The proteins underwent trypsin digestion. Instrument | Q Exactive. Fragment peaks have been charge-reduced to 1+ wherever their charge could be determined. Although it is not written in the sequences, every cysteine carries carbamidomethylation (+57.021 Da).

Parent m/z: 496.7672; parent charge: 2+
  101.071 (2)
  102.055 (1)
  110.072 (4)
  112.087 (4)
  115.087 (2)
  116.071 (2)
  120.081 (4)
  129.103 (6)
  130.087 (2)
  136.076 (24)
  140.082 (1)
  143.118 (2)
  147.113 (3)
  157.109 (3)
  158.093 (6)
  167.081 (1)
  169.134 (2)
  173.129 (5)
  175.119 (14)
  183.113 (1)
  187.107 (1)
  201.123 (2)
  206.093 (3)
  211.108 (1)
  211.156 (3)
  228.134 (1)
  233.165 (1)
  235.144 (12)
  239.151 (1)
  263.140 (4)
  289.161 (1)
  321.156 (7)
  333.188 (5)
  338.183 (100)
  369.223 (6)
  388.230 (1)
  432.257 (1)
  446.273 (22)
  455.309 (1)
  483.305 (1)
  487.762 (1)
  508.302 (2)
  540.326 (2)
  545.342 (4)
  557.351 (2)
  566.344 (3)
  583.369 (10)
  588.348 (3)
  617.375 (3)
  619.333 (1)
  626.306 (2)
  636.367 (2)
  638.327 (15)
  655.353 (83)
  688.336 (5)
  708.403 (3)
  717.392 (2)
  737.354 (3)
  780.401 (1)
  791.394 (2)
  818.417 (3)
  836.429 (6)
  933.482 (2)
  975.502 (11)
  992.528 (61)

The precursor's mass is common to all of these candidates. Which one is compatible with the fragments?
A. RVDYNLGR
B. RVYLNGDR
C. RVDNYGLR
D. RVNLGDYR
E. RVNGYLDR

D

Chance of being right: 0.99
Peak labels: 175.119 is y1; 338.183 is y2; 737.354 is y6; 836.429 is y7; 483.305 is b4; 540.326 is b5; 655.353 is b6; 818.417 is b7; 157.109 is y1-H2O; 158.093 is y1-NH3; 321.156 is y2-NH3; 239.151 is b2-NH3; 638.327 is b6-NH3; 455.309 is a4; 487.762 is p-H2O(2+); 992.528 is p; 228.134 is int. NL; 112.087 is imm. R-NH3; 136.076 is imm. Y